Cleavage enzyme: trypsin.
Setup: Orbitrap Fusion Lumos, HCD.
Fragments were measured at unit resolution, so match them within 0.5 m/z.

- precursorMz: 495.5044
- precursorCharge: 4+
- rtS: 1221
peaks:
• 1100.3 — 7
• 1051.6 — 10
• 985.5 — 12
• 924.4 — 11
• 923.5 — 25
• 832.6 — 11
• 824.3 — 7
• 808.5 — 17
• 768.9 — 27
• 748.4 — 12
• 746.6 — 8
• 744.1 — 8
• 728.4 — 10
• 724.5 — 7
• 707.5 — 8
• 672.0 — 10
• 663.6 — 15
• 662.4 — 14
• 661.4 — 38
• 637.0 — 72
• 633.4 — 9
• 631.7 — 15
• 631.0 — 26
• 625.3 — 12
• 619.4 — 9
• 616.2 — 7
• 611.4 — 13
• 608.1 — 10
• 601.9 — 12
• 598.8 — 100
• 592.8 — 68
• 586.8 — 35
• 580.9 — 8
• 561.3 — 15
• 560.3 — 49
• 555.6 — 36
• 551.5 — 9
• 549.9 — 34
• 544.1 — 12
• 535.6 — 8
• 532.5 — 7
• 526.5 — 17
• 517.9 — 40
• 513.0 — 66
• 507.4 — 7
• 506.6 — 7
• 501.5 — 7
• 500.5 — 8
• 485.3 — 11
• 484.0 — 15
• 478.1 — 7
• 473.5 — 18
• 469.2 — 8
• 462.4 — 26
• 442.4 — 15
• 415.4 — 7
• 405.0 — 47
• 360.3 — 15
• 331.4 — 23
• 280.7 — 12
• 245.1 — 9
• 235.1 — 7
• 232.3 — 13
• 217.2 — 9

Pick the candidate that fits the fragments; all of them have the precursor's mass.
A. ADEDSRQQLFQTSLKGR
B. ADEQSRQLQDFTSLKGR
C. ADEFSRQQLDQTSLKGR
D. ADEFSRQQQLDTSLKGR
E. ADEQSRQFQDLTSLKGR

B fits best.

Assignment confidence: confident, 99%
Ion assignments: y2 at 232.3, y3 at 360.3, y5 at 560.3, y5++ at 280.7, y6 at 661.4, y6++ at 331.4, y7 at 808.5, y7++ at 405.0, y8 at 923.5, y8++ at 462.4, y9 at 1051.6, y9++ at 526.5, y13++ at 768.9, y13+++ at 513.0, y14++ at 832.6, y14+++ at 555.6, y16+++ at 637.0, y5 isotope at 561.3, y6 isotope at 662.4, y8 isotope at 924.4